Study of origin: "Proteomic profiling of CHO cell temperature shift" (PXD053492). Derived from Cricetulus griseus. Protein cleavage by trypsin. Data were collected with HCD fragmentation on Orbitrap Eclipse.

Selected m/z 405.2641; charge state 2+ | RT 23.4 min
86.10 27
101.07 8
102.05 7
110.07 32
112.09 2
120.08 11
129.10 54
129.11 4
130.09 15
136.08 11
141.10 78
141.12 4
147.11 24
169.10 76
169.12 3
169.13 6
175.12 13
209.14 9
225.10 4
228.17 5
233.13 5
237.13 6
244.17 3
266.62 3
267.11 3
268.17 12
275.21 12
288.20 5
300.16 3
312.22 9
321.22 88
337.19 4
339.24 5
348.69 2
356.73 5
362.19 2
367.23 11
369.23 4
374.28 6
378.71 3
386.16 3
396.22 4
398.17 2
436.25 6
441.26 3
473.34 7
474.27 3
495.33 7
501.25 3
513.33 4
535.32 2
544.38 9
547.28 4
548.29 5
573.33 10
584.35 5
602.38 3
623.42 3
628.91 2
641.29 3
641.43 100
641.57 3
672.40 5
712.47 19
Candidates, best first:
* PAPAVVKK - 99%
Mods: none
Calculated mass: 808.5171 Da
Intensity explained: 68%
Cleavages seen: 7 of 7
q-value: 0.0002
Cleavage: one end was not made by the enzyme
Stretches of unproven order: none
Peak assignments:
  129.10 y1-H2O
  130.09 y1-NH3
  141.10 a2
  147.11 y1
  169.10 b2
  228.17 internal-VK
  268.17 internal-PAV
  275.21 y2
  321.22 y6++
  337.19 b4
  356.73 y7++
  367.23 internal-PAVV
  374.28 y3
  436.25 b5
  473.34 y4
  495.33 internal-PAVVK
  535.32 b6
  544.38 y5
  641.43 y6
  712.47 y7